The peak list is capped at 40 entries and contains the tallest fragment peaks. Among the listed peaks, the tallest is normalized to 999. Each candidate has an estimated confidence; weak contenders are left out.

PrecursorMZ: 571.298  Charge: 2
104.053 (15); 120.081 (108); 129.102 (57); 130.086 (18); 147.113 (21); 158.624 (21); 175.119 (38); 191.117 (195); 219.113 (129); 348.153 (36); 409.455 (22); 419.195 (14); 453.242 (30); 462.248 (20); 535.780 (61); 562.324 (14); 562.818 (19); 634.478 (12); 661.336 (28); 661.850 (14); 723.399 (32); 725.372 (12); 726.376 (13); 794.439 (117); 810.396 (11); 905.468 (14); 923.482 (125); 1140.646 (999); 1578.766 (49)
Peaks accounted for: 120.081 imm. F | 129.102 y1-H2O | 130.086 y1-NH3 | 147.113 y1 | 191.117 a2 | 219.113 b2 | 348.153 b3 | 419.195 b4 | 453.242 y8-H2O++ | 462.248 y8++ | 535.780 y9++ | 723.399 y6 | 794.439 y7 | 905.468 y8-H2O | 923.482 y8
Ranking:
#1 AFEAVDKAYK (prob. 99%)
Formula: C53H80N12O16 | Calculated mass: 1140.5815 Da | Share of listed intensity explained: 44% | Cleavages seen: 5 of 9 | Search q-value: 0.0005 | Source protein: DnaJ homolog subfamily C member 8 (DNAJC8, O75937) | Protein's organism: Homo sapiens | Order taken from the database: V5-Y9

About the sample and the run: Sample origin: Homo sapiens. Conditions of this sample: strain: HCT116; material: cells; treatment: DSP crosslinking; extract: immunoprecipitation, on-bead tryptic digest. Protease used: trypsin. Mass spectrometer: Q Exactive Plus. Processing: isotope clusters collapsed and converted to charge 1; other peaks left as measured.